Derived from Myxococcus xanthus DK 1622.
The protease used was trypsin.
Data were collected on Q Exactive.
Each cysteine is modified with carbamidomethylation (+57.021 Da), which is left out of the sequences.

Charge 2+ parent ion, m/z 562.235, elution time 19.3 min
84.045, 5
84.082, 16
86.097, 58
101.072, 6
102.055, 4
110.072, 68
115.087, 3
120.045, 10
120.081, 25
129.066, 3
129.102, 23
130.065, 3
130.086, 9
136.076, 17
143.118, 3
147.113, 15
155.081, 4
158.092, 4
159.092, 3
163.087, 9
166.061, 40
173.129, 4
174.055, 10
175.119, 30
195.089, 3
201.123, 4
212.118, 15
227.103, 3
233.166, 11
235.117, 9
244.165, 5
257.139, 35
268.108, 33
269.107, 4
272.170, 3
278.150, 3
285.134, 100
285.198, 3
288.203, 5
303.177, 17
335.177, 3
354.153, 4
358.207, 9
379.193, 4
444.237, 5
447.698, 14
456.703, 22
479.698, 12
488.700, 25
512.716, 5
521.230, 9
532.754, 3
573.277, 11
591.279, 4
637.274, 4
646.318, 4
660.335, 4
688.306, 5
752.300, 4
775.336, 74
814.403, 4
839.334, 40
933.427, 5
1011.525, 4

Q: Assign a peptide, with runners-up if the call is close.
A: FHSDEWM(+15.99)R (prob. 99%)

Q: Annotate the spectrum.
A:
m/z 285.13: b2
m/z 775.34: y6-CH4SO
m/z 110.07: immonium H
m/z 839.33: y6
m/z 257.14: a2
m/z 175.12: y1
m/z 488.70: y7++
m/z 120.08: immonium F
m/z 456.70: y7-CH4SO++
m/z 479.70: y7-H2O++
m/z 573.28: y4-CH4SO
m/z 444.24: y3-CH4SO
m/z 84.05: immonium E-H2O
m/z 688.31: y5-CH4SO
m/z 637.27: y4
m/z 354.15: b3-H2O
m/z 102.06: immonium E
m/z 752.30: y5
m/z 158.09: y1-NH3
m/z 159.09: immonium W

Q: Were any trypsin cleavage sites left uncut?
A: No.

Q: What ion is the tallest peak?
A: mz=285.134; ion=b2; description=the first 2 residues (FH), charge 1+

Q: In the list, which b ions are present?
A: b2.

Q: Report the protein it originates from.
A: Cystathionine beta-synthase (MXAN_2041, Q1DAQ3), residues 311 to 318.